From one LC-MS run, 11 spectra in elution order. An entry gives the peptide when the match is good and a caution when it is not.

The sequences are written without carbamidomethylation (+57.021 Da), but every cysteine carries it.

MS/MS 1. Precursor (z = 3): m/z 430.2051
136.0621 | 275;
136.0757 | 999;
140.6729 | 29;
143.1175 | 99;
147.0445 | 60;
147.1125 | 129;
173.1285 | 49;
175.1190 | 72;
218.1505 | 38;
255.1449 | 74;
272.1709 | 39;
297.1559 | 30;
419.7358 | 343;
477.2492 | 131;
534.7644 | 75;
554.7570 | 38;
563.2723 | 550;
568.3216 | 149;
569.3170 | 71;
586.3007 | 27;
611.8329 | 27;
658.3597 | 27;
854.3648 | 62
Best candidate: YGDDNRPAQPR, probability 99%
PTMs: none | Share of listed intensity explained: 74%
Fragment ions:
136.0621 | 275 <unknown>;
136.0757 | 999 <immonium Y>;
140.6729 | 29 <unknown>;
143.1175 | 99 <unknown>;
147.0445 | 60 <unknown>;
147.1125 | 129 <unknown>;
173.1285 | 49 <unknown>;
175.1190 | 72 <y1>;
218.1505 | 38 <unknown>;
255.1449 | 74 <y2-NH3>;
272.1709 | 39 <y2>;
297.1559 | 30 <int(PAQ)>;
419.7358 | 343 <y7²⁺>;
477.2492 | 131 <y8²⁺>;
534.7644 | 75 <y9²⁺>;
554.7570 | 38 <y10-NH3²⁺>;
563.2723 | 550 <y10²⁺>;
568.3216 | 149 <y5>;
569.3170 | 71 <unknown>;
586.3007 | 27 <unknown>;
611.8329 | 27 <unknown>;
658.3597 | 27 <unknown>;
854.3648 | 62 <unknown>

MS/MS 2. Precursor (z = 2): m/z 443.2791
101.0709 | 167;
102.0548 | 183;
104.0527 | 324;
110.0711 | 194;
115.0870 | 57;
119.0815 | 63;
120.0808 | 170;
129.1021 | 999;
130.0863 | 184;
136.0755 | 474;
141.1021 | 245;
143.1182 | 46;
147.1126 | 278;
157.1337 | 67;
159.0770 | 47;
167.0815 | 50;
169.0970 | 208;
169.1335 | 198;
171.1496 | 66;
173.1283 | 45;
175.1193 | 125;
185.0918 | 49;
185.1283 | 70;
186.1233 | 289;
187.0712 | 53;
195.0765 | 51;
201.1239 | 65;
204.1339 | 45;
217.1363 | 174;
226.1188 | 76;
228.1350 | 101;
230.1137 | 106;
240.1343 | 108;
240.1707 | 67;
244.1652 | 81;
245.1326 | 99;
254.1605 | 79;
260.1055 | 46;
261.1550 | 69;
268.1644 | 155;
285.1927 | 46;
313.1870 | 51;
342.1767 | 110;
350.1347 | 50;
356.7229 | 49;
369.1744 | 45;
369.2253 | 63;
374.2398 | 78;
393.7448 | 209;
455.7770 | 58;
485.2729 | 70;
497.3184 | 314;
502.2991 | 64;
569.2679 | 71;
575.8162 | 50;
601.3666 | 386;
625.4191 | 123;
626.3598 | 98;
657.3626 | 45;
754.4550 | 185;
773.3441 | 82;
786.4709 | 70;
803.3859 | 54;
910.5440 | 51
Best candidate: LAAKAGNIK, probability 75% or something else, probability 25%
Fragment ions:
101.0709 | 167 <unknown>;
102.0548 | 183 <unknown>;
104.0527 | 324 <unknown>;
110.0711 | 194 <unknown>;
115.0870 | 57 <unknown>;
119.0815 | 63 <unknown>;
120.0808 | 170 <unknown>;
129.1021 | 999 <y1-H2O>;
130.0863 | 184 <y1-NH3>;
136.0755 | 474 <unknown>;
141.1021 | 245 <unknown>;
143.1182 | 46 <unknown>;
147.1126 | 278 <y1>;
157.1337 | 67 <a2>;
159.0770 | 47 <unknown>;
167.0815 | 50 <unknown>;
169.0970 | 208 <unknown>;
169.1335 | 198 <unknown>;
171.1496 | 66 <unknown>;
173.1283 | 45 <unknown>;
175.1193 | 125 <unknown>;
185.0918 | 49 <unknown>;
185.1283 | 70 <b2>;
186.1233 | 289 <unknown>;
187.0712 | 53 <unknown>;
195.0765 | 51 <unknown>;
201.1239 | 65 <unknown>;
204.1339 | 45 <unknown>;
217.1363 | 174 <unknown>;
226.1188 | 76 <unknown>;
228.1350 | 101 <unknown>;
230.1137 | 106 <unknown>;
240.1343 | 108 <unknown>;
240.1707 | 67 <unknown>;
244.1652 | 81 <unknown>;
245.1326 | 99 <unknown>;
254.1605 | 79 <unknown>;
260.1055 | 46 <unknown>;
261.1550 | 69 <unknown>;
268.1644 | 155 <unknown>;
285.1927 | 46 <unknown>;
313.1870 | 51 <unknown>;
342.1767 | 110 <unknown>;
350.1347 | 50 <unknown>;
356.7229 | 49 <unknown>;
369.1744 | 45 <unknown>;
369.2253 | 63 <unknown>;
374.2398 | 78 <y3>;
393.7448 | 209 <unknown>;
455.7770 | 58 <unknown>;
485.2729 | 70 <y5-NH3>;
497.3184 | 314 <unknown>;
502.2991 | 64 <y5>;
569.2679 | 71 <unknown>;
575.8162 | 50 <unknown>;
601.3666 | 386 <unknown>;
625.4191 | 123 <unknown>;
626.3598 | 98 <b7>;
657.3626 | 45 <unknown>;
754.4550 | 185 <unknown>;
773.3441 | 82 <unknown>;
786.4709 | 70 <unknown>;
803.3859 | 54 <unknown>;
910.5440 | 51 <unknown>

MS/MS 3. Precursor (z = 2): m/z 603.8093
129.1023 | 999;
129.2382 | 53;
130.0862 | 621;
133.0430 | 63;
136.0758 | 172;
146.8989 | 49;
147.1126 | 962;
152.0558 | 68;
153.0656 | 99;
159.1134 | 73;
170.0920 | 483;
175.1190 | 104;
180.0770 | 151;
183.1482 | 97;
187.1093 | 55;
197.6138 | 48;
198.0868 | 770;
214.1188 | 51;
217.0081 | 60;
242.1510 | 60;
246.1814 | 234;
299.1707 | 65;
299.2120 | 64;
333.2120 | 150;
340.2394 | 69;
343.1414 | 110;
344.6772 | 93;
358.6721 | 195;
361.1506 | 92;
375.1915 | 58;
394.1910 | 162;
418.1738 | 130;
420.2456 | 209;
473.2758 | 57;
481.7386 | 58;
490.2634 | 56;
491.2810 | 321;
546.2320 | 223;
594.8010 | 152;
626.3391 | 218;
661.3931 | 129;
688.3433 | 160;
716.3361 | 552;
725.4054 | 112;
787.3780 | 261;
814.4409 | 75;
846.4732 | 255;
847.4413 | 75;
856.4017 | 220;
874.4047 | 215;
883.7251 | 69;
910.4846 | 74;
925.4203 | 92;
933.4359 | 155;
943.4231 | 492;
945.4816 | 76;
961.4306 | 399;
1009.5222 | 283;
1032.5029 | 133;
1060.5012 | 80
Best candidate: none found

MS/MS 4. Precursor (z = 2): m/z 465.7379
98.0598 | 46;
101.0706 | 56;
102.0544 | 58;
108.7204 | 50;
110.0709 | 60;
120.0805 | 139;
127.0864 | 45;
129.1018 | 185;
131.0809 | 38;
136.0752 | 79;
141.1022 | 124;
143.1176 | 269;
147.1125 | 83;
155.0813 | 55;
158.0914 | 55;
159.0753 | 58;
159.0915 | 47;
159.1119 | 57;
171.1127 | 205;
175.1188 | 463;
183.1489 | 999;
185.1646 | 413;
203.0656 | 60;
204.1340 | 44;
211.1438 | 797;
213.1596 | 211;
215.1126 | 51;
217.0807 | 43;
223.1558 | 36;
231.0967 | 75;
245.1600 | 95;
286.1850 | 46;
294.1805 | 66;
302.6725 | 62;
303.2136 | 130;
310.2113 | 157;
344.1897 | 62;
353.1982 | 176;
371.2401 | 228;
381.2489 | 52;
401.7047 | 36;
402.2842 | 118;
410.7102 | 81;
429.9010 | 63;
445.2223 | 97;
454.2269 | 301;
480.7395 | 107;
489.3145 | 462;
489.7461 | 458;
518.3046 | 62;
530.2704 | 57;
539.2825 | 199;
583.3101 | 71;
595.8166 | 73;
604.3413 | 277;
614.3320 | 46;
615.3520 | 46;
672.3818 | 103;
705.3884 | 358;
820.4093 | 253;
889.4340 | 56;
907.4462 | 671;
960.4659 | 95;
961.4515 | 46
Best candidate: EEGPFPVR, probability 85% or something else, probability 15%
PTMs: none | Share of listed intensity explained: 12%
Fragment ions:
98.0598 | 46 <unknown>;
101.0706 | 56 <unknown>;
102.0544 | 58 <a1>;
108.7204 | 50 <unknown>;
110.0709 | 60 <unknown>;
120.0805 | 139 <immonium F>;
127.0864 | 45 <unknown>;
129.1018 | 185 <unknown>;
131.0809 | 38 <unknown>;
136.0752 | 79 <unknown>;
141.1022 | 124 <unknown>;
143.1176 | 269 <unknown>;
147.1125 | 83 <unknown>;
155.0813 | 55 <unknown>;
158.0914 | 55 <y1-NH3>;
159.0753 | 58 <unknown>;
159.0915 | 47 <unknown>;
159.1119 | 57 <unknown>;
171.1127 | 205 <unknown>;
175.1188 | 463 <y1>;
183.1489 | 999 <unknown>;
185.1646 | 413 <unknown>;
203.0656 | 60 <unknown>;
204.1340 | 44 <unknown>;
211.1438 | 797 <unknown>;
213.1596 | 211 <unknown>;
215.1126 | 51 <unknown>;
217.0807 | 43 <unknown>;
223.1558 | 36 <unknown>;
231.0967 | 75 <a2>;
245.1600 | 95 <unknown>;
286.1850 | 46 <unknown>;
294.1805 | 66 <unknown>;
302.6725 | 62 <unknown>;
303.2136 | 130 <unknown>;
310.2113 | 157 <unknown>;
344.1897 | 62 <unknown>;
353.1982 | 176 <unknown>;
371.2401 | 228 <y3>;
381.2489 | 52 <unknown>;
401.7047 | 36 <unknown>;
402.2842 | 118 <unknown>;
410.7102 | 81 <unknown>;
429.9010 | 63 <unknown>;
445.2223 | 97 <unknown>;
454.2269 | 301 <unknown>;
480.7395 | 107 <unknown>;
489.3145 | 462 <unknown>;
489.7461 | 458 <unknown>;
518.3046 | 62 <y4>;
530.2704 | 57 <unknown>;
539.2825 | 199 <unknown>;
583.3101 | 71 <unknown>;
595.8166 | 73 <unknown>;
604.3413 | 277 <unknown>;
614.3320 | 46 <unknown>;
615.3520 | 46 <unknown>;
672.3818 | 103 <y6>;
705.3884 | 358 <unknown>;
820.4093 | 253 <unknown>;
889.4340 | 56 <unknown>;
907.4462 | 671 <unknown>;
960.4659 | 95 <unknown>;
961.4515 | 46 <unknown>

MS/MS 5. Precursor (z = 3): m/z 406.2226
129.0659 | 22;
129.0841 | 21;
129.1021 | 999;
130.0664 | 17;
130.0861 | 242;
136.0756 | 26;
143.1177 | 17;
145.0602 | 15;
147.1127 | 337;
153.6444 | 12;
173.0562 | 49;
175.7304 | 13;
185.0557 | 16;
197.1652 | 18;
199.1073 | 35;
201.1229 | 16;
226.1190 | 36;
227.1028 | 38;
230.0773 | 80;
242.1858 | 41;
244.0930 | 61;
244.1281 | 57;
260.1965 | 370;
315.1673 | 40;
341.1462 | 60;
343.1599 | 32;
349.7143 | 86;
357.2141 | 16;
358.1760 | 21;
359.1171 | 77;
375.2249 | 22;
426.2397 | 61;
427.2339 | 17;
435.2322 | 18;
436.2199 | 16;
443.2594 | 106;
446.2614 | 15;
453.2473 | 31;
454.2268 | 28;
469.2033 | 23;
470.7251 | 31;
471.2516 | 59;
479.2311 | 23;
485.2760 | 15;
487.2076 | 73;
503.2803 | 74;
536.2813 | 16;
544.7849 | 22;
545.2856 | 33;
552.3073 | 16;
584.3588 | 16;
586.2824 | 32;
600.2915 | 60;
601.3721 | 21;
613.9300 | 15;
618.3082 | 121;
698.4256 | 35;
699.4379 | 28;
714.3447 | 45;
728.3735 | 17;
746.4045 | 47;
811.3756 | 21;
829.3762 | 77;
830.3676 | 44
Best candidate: KLREGELDEK, probability 70% or something else, probability 30%
Fragment ions:
129.0659 | 22 <unknown>;
129.0841 | 21 <unknown>;
129.1021 | 999 <y1-H2O>;
130.0664 | 17 <y2-NH3²⁺>;
130.0861 | 242 <y1-NH3>;
136.0756 | 26 <unknown>;
143.1177 | 17 <unknown>;
145.0602 | 15 <unknown>;
147.1127 | 337 <y1>;
153.6444 | 12 <unknown>;
173.0562 | 49 <unknown>;
175.7304 | 13 <unknown>;
185.0557 | 16 <unknown>;
197.1652 | 18 <unknown>;
199.1073 | 35 <unknown>;
201.1229 | 16 <unknown>;
226.1190 | 36 <unknown>;
227.1028 | 38 <unknown>;
230.0773 | 80 <unknown>;
242.1858 | 41 <b2>;
244.0930 | 61 <unknown>;
244.1281 | 57 <y4-NH3²⁺>;
260.1965 | 370 <unknown>;
315.1673 | 40 <unknown>;
341.1462 | 60 <unknown>;
343.1599 | 32 <unknown>;
349.7143 | 86 <unknown>;
357.2141 | 16 <unknown>;
358.1760 | 21 <unknown>;
359.1171 | 77 <unknown>;
375.2249 | 22 <unknown>;
426.2397 | 61 <unknown>;
427.2339 | 17 <unknown>;
435.2322 | 18 <unknown>;
436.2199 | 16 <unknown>;
443.2594 | 106 <unknown>;
446.2614 | 15 <unknown>;
453.2473 | 31 <unknown>;
454.2268 | 28 <unknown>;
469.2033 | 23 <unknown>;
470.7251 | 31 <unknown>;
471.2516 | 59 <b8²⁺>;
479.2311 | 23 <y8-H2O²⁺>;
485.2760 | 15 <unknown>;
487.2076 | 73 <unknown>;
503.2803 | 74 <unknown>;
536.2813 | 16 <unknown>;
544.7849 | 22 <y9²⁺>;
545.2856 | 33 <unknown>;
552.3073 | 16 <unknown>;
584.3588 | 16 <b5>;
586.2824 | 32 <unknown>;
600.2915 | 60 <unknown>;
601.3721 | 21 <unknown>;
613.9300 | 15 <unknown>;
618.3082 | 121 <unknown>;
698.4256 | 35 <unknown>;
699.4379 | 28 <unknown>;
714.3447 | 45 <unknown>;
728.3735 | 17 <unknown>;
746.4045 | 47 <unknown>;
811.3756 | 21 <unknown>;
829.3762 | 77 <unknown>;
830.3676 | 44 <unknown>

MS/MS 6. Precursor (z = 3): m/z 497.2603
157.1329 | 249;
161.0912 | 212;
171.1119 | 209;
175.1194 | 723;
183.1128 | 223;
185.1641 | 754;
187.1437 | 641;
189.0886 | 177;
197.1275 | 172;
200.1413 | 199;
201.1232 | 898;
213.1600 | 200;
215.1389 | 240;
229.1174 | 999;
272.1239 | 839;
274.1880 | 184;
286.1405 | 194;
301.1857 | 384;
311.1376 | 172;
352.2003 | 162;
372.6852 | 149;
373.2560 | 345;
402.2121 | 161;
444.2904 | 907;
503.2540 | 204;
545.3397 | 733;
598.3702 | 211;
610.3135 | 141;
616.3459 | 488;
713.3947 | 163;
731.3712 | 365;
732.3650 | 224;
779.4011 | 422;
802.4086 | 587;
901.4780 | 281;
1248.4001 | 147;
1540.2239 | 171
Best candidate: no confident match

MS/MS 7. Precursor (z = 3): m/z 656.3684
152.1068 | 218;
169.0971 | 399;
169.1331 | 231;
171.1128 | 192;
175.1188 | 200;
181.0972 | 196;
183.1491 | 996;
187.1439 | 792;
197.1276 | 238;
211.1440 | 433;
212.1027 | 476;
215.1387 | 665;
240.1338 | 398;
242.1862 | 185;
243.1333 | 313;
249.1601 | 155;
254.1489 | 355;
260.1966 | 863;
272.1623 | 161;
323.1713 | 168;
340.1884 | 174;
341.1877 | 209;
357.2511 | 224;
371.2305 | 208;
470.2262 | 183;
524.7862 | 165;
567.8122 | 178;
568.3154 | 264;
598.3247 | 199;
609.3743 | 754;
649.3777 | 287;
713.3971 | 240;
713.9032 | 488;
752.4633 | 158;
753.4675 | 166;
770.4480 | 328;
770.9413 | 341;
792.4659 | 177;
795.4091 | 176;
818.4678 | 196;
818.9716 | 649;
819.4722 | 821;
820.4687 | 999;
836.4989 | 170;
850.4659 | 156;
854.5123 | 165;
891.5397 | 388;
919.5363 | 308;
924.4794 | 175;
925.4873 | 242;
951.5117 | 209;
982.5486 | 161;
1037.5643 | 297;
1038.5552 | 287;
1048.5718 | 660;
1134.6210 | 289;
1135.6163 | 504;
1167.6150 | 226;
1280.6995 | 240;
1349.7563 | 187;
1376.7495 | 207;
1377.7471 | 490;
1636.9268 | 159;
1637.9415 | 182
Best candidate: RLPLEPNVPTLQELGYK, probability 70% or something else, probability 30%
Fragment ions:
152.1068 | 218 <unknown>;
169.0971 | 399 <unknown>;
169.1331 | 231 <unknown>;
171.1128 | 192 <unknown>;
175.1188 | 200 <b3-H2O²⁺>;
181.0972 | 196 <unknown>;
183.1491 | 996 <unknown>;
187.1439 | 792 <unknown>;
197.1276 | 238 <unknown>;
211.1440 | 433 <unknown>;
212.1027 | 476 <unknown>;
215.1387 | 665 <unknown>;
240.1338 | 398 <unknown>;
242.1862 | 185 <unknown>;
243.1333 | 313 <unknown>;
249.1601 | 155 <unknown>;
254.1489 | 355 <unknown>;
260.1966 | 863 <unknown>;
272.1623 | 161 <unknown>;
323.1713 | 168 <unknown>;
340.1884 | 174 <unknown>;
341.1877 | 209 <unknown>;
357.2511 | 224 <unknown>;
371.2305 | 208 <unknown>;
470.2262 | 183 <unknown>;
524.7862 | 165 <y9²⁺>;
567.8122 | 178 <unknown>;
568.3154 | 264 <unknown>;
598.3247 | 199 <unknown>;
609.3743 | 754 <b5>;
649.3777 | 287 <unknown>;
713.3971 | 240 <unknown>;
713.9032 | 488 <unknown>;
752.4633 | 158 <unknown>;
753.4675 | 166 <unknown>;
770.4480 | 328 <unknown>;
770.9413 | 341 <unknown>;
792.4659 | 177 <unknown>;
795.4091 | 176 <unknown>;
818.4678 | 196 <unknown>;
818.9716 | 649 <unknown>;
819.4722 | 821 <unknown>;
820.4687 | 999 <b7>;
836.4989 | 170 <unknown>;
850.4659 | 156 <y7>;
854.5123 | 165 <unknown>;
891.5397 | 388 <a8>;
919.5363 | 308 <b8>;
924.4794 | 175 <unknown>;
925.4873 | 242 <unknown>;
951.5117 | 209 <y8>;
982.5486 | 161 <unknown>;
1037.5643 | 297 <unknown>;
1038.5552 | 287 <unknown>;
1048.5718 | 660 <y9>;
1134.6210 | 289 <unknown>;
1135.6163 | 504 <unknown>;
1167.6150 | 226 <unknown>;
1280.6995 | 240 <unknown>;
1349.7563 | 187 <unknown>;
1376.7495 | 207 <unknown>;
1377.7471 | 490 <unknown>;
1636.9268 | 159 <unknown>;
1637.9415 | 182 <unknown>

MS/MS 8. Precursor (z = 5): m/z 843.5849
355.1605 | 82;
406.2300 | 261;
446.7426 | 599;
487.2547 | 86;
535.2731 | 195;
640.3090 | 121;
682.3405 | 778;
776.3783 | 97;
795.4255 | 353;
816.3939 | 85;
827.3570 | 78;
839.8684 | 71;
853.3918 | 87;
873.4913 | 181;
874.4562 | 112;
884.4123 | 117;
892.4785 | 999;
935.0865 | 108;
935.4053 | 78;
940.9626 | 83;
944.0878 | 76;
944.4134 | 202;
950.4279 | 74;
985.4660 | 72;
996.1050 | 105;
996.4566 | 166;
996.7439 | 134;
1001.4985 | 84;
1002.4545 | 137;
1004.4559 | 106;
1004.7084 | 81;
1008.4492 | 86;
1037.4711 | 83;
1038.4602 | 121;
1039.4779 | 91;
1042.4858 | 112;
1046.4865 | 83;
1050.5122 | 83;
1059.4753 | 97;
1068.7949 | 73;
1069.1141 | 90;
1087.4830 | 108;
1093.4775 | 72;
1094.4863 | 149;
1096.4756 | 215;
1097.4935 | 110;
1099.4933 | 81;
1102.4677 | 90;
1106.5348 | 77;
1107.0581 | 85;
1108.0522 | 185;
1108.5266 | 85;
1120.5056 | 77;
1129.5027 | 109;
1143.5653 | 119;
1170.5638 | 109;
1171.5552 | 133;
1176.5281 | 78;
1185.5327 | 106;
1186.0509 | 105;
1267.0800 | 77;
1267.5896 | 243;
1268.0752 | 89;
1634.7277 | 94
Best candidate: EAATERPFTGQYWDHWNQGIYHCVGCGTPLFESATK, probability 60% or something else, probability 40%
Fragment ions:
355.1605 | 82 <b4-H2O>;
406.2300 | 261 <y4>;
446.7426 | 599 <y8²⁺>;
487.2547 | 86 <int(PLFE)>;
535.2731 | 195 <y5>;
640.3090 | 121 <b6-H2O>;
682.3405 | 778 <y6>;
776.3783 | 97 <unknown>;
795.4255 | 353 <y7>;
816.3939 | 85 <unknown>;
827.3570 | 78 <unknown>;
839.8684 | 71 <unknown>;
853.3918 | 87 <unknown>;
873.4913 | 181 <unknown>;
874.4562 | 112 <unknown>;
884.4123 | 117 <unknown>;
892.4785 | 999 <y8>;
935.0865 | 108 <unknown>;
935.4053 | 78 <unknown>;
940.9626 | 83 <unknown>;
944.0878 | 76 <unknown>;
944.4134 | 202 <unknown>;
950.4279 | 74 <unknown>;
985.4660 | 72 <b9-H2O>;
996.1050 | 105 <unknown>;
996.4566 | 166 <unknown>;
996.7439 | 134 <unknown>;
1001.4985 | 84 <unknown>;
1002.4545 | 137 <unknown>;
1004.4559 | 106 <unknown>;
1004.7084 | 81 <unknown>;
1008.4492 | 86 <unknown>;
1037.4711 | 83 <unknown>;
1038.4602 | 121 <unknown>;
1039.4779 | 91 <unknown>;
1042.4858 | 112 <unknown>;
1046.4865 | 83 <unknown>;
1050.5122 | 83 <unknown>;
1059.4753 | 97 <unknown>;
1068.7949 | 73 <unknown>;
1069.1141 | 90 <unknown>;
1087.4830 | 108 <unknown>;
1093.4775 | 72 <unknown>;
1094.4863 | 149 <unknown>;
1096.4756 | 215 <unknown>;
1097.4935 | 110 <unknown>;
1099.4933 | 81 <unknown>;
1102.4677 | 90 <unknown>;
1106.5348 | 77 <unknown>;
1107.0581 | 85 <unknown>;
1108.0522 | 185 <unknown>;
1108.5266 | 85 <unknown>;
1120.5056 | 77 <unknown>;
1129.5027 | 109 <unknown>;
1143.5653 | 119 <unknown>;
1170.5638 | 109 <b11-H2O>;
1171.5552 | 133 <unknown>;
1176.5281 | 78 <unknown>;
1185.5327 | 106 <b20-H2O²⁺>;
1186.0509 | 105 <unknown>;
1267.0800 | 77 <b21-H2O²⁺>;
1267.5896 | 243 <y12>;
1268.0752 | 89 <unknown>;
1634.7277 | 94 <b14-H2O>

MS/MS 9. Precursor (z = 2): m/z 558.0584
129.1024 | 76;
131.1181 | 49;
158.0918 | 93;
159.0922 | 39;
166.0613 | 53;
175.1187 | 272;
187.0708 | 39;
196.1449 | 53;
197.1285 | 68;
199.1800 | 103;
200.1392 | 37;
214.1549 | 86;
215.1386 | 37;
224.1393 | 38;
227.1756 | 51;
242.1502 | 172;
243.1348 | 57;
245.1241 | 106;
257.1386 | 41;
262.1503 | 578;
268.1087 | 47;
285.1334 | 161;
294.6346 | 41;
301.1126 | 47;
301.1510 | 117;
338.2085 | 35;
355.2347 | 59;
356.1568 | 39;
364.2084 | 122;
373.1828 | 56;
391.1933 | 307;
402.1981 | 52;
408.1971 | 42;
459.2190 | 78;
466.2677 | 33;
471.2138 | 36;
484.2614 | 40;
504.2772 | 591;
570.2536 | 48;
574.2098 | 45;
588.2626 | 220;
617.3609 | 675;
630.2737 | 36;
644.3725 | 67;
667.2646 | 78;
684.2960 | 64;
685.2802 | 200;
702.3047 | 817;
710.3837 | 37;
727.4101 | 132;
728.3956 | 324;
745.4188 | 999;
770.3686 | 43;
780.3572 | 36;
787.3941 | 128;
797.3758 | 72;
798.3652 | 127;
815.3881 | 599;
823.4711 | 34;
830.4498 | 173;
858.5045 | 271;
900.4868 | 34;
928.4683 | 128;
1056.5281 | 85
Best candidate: not identified

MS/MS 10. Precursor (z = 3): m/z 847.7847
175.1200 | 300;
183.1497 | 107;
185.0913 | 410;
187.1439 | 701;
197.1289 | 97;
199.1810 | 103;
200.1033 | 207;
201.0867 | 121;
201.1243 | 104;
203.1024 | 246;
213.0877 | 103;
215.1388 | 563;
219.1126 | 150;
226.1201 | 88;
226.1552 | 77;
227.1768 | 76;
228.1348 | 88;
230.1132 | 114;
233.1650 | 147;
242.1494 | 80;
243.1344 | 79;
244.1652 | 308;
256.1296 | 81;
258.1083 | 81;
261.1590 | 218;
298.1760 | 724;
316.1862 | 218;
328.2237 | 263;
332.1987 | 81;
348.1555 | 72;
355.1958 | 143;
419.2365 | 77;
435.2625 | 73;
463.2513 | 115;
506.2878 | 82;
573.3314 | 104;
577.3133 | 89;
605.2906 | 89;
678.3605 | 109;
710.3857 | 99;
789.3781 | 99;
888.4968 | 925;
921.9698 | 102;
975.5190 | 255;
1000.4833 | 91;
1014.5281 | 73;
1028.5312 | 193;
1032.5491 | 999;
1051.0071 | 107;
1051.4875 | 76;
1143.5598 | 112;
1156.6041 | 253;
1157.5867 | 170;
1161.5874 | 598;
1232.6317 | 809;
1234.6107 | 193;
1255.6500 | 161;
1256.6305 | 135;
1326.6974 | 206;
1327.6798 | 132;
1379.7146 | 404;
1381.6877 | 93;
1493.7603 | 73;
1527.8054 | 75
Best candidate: TILLTGTADESIAVQGFNHGLIDR, probability 90%
PTMs: none | Share of listed intensity explained: 24%
Fragment ions:
175.1200 | 300 <y1>;
183.1497 | 107 <unknown>;
185.0913 | 410 <unknown>;
187.1439 | 701 <a2>;
197.1289 | 97 <b2-H2O>;
199.1810 | 103 <unknown>;
200.1033 | 207 <unknown>;
201.0867 | 121 <unknown>;
201.1243 | 104 <unknown>;
203.1024 | 246 <unknown>;
213.0877 | 103 <unknown>;
215.1388 | 563 <b2>;
219.1126 | 150 <unknown>;
226.1201 | 88 <unknown>;
226.1552 | 77 <unknown>;
227.1768 | 76 <unknown>;
228.1348 | 88 <unknown>;
230.1132 | 114 <int(GTA)>;
233.1650 | 147 <unknown>;
242.1494 | 80 <unknown>;
243.1344 | 79 <unknown>;
244.1652 | 308 <unknown>;
256.1296 | 81 <unknown>;
258.1083 | 81 <unknown>;
261.1590 | 218 <unknown>;
298.1760 | 724 <unknown>;
316.1862 | 218 <unknown>;
328.2237 | 263 <b3>;
332.1987 | 81 <unknown>;
348.1555 | 72 <unknown>;
355.1958 | 143 <unknown>;
419.2365 | 77 <unknown>;
435.2625 | 73 <unknown>;
463.2513 | 115 <unknown>;
506.2878 | 82 <unknown>;
573.3314 | 104 <y5>;
577.3133 | 89 <unknown>;
605.2906 | 89 <unknown>;
678.3605 | 109 <unknown>;
710.3857 | 99 <y6>;
789.3781 | 99 <unknown>;
888.4968 | 925 <unknown>;
921.9698 | 102 <unknown>;
975.5190 | 255 <unknown>;
1000.4833 | 91 <y19²⁺>;
1014.5281 | 73 <unknown>;
1028.5312 | 193 <y9>;
1032.5491 | 999 <unknown>;
1051.0071 | 107 <y20²⁺>;
1051.4875 | 76 <unknown>;
1143.5598 | 112 <unknown>;
1156.6041 | 253 <y10>;
1157.5867 | 170 <unknown>;
1161.5874 | 598 <unknown>;
1232.6317 | 809 <unknown>;
1234.6107 | 193 <unknown>;
1255.6500 | 161 <y11>;
1256.6305 | 135 <unknown>;
1326.6974 | 206 <y12>;
1327.6798 | 132 <unknown>;
1379.7146 | 404 <unknown>;
1381.6877 | 93 <unknown>;
1493.7603 | 73 <unknown>;
1527.8054 | 75 <unknown>
Likely also present: TTLFAEGSPLTASMLR (2+, m/z 847.94): 203.10 -> b2, 316.19 -> b3, 463.25 -> b4, 577.31 -> y5, 678.36 -> y6, 888.50 -> y8, 1032.55 -> y10, 1161.59 -> y11, 1232.63 -> y12

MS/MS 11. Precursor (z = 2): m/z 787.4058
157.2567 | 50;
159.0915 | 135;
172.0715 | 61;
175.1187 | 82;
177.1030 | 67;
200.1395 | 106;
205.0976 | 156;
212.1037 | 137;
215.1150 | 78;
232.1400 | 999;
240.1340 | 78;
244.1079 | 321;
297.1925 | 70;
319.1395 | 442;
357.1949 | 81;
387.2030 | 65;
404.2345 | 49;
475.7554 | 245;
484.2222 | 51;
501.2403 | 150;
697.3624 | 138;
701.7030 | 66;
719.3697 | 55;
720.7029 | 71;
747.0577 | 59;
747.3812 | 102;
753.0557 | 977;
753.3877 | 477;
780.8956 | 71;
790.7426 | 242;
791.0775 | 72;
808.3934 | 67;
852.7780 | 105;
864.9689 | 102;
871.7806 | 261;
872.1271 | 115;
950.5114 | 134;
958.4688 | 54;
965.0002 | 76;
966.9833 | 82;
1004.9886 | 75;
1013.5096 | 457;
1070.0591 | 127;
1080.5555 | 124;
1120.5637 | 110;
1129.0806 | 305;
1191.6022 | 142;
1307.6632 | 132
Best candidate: unidentified

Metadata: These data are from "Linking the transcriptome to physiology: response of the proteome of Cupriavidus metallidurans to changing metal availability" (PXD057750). The sample was sourced from Cupriavidus metallidurans CH34. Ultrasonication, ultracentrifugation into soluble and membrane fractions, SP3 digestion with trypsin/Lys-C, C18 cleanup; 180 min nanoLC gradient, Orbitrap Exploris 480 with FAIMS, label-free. Recorded for this sample: medium: Tris-buffered mineral salt medium with sodium gluconate. The digesting enzyme was trypsin. Measured on Orbitrap Exploris 480 (HCD).